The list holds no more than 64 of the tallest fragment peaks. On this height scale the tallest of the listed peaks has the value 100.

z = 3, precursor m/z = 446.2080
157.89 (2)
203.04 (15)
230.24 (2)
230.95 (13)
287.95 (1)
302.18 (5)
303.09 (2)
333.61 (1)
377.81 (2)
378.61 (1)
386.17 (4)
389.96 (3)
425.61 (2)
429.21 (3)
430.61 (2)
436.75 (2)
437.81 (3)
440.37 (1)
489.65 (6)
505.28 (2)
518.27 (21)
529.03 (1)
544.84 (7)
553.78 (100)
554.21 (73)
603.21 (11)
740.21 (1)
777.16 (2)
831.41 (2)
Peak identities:
554.21: y12(2+)
518.27: y11(2+)
203.04: a2
230.95: b2
603.21: y13(2+)
489.65: y10(2+)
302.18: b3
425.61: y8(2+)
Peptide matches:
1. MVAGGAAAHSDHGR 90%
PTMs: none
Elemental formula: C53H85N21O18S
Calculated monoisotopic mass: 1335.6102 Da
Precursor mass error: -6.0 ppm
Backbone bonds with an ion: 5 of 13
Taxon: Desulfonema magnum
Stretches of unproven order: G5-A6, A7-R14

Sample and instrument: Sample origin: Desulfonema magnum str. Montpellier. Digestion: trypsin. Measurements were performed with Bruker Daltonics amaZon series as the instrument. Fragment masses are of low resolution, good to about 0.5 m/z.